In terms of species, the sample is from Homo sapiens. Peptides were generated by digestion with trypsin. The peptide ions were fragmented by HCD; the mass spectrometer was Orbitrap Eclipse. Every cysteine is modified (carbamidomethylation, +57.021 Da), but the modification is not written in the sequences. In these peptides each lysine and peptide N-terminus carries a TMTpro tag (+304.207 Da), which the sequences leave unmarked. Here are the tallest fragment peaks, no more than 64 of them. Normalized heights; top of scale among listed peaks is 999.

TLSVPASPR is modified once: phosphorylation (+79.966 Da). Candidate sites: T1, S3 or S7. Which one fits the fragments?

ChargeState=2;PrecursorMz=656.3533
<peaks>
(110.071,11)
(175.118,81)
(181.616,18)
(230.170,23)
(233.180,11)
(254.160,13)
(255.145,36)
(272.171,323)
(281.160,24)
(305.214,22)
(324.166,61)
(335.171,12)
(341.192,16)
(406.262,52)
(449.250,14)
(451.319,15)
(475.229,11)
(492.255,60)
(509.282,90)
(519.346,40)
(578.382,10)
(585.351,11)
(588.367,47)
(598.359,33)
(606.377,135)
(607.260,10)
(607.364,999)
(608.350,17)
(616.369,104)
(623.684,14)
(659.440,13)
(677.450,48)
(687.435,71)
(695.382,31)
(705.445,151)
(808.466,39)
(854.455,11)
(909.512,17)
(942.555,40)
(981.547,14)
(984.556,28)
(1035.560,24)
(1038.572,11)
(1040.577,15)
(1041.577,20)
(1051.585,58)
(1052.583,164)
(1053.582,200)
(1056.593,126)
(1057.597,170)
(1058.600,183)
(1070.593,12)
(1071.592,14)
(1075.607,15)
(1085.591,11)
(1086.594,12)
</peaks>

The modification is placed on S7, which gives TLSVPAS[Phospho]PR. Fits S7, not S3: b_3 at 606.377, y_5 at 607.260 and b_4 at 705.445. b_1 at 406.262, b_3 at 606.377 and b_4 at 705.445 can be matched with the modification on S7, but not with it on T1.

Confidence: almost certain, 99%
Ions assigned: 175.118 y_1 | 254.160 y_2-H2O | 255.145 y_2-NH3 | 272.171 y_2 | 305.214 whole tag | 341.192 y_3-H3PO4 | 406.262 b_1 | 509.282 y_5-H3PO4 | 519.346 b_2 | 578.382 a_3 | 588.367 b_3-H2O | 606.377 b_3 | 607.260 y_5 | 607.364 precursor-H3PO4²⁺ | 608.350 y_6-H3PO4 | 677.450 a_4 | 687.435 b_4-H2O | 695.382 y_7-H3PO4 | 705.445 b_4 | 808.466 y_8-H3PO4 | 942.555 b_7-H3PO4